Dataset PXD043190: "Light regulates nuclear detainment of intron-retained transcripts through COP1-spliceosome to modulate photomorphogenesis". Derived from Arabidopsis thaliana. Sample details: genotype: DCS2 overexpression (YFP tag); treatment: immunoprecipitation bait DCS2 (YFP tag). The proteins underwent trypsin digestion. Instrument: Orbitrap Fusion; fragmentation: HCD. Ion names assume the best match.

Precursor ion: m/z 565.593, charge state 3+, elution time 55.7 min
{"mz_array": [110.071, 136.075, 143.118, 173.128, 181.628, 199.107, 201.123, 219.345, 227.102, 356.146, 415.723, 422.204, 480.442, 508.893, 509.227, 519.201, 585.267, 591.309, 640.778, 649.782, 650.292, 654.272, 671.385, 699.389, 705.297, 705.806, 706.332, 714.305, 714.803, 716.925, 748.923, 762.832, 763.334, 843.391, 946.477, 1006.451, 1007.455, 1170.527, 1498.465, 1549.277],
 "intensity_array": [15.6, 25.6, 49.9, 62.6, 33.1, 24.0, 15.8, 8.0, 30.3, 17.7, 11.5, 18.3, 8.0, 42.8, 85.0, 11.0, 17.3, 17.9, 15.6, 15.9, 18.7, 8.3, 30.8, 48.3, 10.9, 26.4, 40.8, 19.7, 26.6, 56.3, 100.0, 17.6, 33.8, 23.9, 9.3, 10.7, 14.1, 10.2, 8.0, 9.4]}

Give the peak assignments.
y5: 591.309
y6: 706.332
y7: 843.391
y7++: 422.204
y8: 1006.451
y9++: 585.267
y10++: 649.782
y11++: 714.305
y12++: 762.832
y12+++: 508.893
y10-H2O++: 640.778
y11-H2O++: 705.297
y11-NH3++: 705.806
a2: 143.118
internal PEE: 356.146
imm(H): 110.071
imm(Y): 136.075
y11++ isotope: 714.803

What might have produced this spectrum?
  GLPEEYYHDSELSR [99%]